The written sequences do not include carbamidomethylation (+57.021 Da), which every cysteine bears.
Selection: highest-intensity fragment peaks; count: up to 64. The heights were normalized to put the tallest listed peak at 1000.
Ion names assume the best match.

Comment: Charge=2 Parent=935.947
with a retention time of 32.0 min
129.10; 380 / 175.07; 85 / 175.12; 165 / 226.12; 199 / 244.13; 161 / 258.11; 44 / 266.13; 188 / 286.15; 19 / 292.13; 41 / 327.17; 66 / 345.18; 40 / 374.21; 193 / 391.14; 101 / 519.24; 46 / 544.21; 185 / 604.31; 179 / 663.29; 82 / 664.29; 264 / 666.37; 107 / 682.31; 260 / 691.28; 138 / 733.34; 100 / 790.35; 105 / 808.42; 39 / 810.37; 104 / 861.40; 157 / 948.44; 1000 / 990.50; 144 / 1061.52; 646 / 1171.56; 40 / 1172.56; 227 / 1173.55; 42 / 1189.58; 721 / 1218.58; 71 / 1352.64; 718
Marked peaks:
948.44	y8
1189.58	y10
1352.64	y11
1061.52	y9
664.29	b6-H2O
682.31	b6
1172.56	y10-NH3
374.21	y3
604.31	y5
175.12	y1
244.13	int DK
861.40	y7
810.37	b7
391.14	b4
733.34	y6
175.07	b2
327.17	int TDK-H2O
519.24	b5
258.11	b3-H2O
292.13	int YQ
1171.56	y10-H2O
345.18	int TDK
286.15	y2-NH3
Candidates:
- SSTDKYQISQETEAQR [0.99]
PTMs: none
Explained intensity: 76%
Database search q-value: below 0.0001
Order not shown by the fragments: T3-D4, T12-E13, A14-Q15

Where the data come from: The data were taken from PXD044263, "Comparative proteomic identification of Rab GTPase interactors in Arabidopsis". Derived from Arabidopsis thaliana. Recorded for this sample: strain: Col-0; material: roots; treatment: naphthyl acetic acid; dose: 5 µM; time: 3 days after treatment (17 days growth); medium: 0.3x Murashige and Skoog, 1% sucrose, liquid; extract: anti-GFP co-immunoprecipitation of crosslinked microsomes. Enzymatic digestion was performed using trypsin. Measurements were performed with Q Exactive as the instrument.